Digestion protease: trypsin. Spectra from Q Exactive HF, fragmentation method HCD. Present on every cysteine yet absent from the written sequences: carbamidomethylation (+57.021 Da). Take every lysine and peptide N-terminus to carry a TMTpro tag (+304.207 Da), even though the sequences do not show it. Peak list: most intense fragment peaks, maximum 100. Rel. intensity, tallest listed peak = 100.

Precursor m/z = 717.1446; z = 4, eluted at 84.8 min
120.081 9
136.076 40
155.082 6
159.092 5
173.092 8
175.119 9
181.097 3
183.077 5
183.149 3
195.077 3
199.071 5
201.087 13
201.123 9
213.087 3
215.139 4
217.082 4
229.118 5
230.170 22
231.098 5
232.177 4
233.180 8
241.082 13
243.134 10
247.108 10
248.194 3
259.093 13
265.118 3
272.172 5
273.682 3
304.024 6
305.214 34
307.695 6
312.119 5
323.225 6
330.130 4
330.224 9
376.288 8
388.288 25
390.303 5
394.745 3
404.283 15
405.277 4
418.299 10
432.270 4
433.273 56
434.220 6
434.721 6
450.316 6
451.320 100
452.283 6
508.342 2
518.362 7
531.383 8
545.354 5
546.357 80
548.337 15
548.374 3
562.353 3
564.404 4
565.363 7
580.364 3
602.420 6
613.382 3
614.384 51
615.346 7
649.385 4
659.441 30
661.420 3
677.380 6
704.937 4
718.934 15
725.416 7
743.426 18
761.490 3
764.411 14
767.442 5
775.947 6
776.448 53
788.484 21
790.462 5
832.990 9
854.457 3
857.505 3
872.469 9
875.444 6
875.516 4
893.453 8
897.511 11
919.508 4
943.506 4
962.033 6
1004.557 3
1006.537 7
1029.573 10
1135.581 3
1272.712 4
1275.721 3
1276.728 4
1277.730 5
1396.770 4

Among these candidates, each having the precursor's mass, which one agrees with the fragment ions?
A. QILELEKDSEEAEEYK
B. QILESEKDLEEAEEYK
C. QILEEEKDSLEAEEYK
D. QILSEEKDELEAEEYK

B: QILESEKDLEEAEEYK.

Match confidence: almost certain
Annotation: 451.320 y1; 546.357 b2; 433.273 b1; 776.448 b8++; 614.384 y2; 136.076 imm. Y; 305.214 tag ion; 659.441 b3; 788.484 b4; 743.426 y3; 718.934 b7++; 548.337 int. KD; 764.411 int. SEKD; 201.087 int. EA; 241.082 int. EE-H2O; 259.093 int. EE; 897.511 b10++; 243.134 int. LE; 832.990 b9++; 201.123 int. DL-CO; 872.469 y4; 173.092 int. EA-CO; 518.362 a2; 725.416 y3-H2O; 307.695 y2++; 962.033 b11++; 677.380 int. EKD; 767.442 b8-H2O++; 183.077 int. EA-H2O; 790.462 int. EKDL; 199.071 int. ES-H2O; 312.119 int. EEA-H2O; 229.118 int. DL; 231.098 int. EE-CO; 330.130 int. EEA; 217.082 int. ES; 943.506 y5; 875.516 b5; 405.277 a1; 215.139 int. LE-CO; 649.385 int. SEK; 857.505 b5-H2O; 854.457 y4-H2O; 562.353 int. EK; 1004.557 b6; 661.420 int. KDL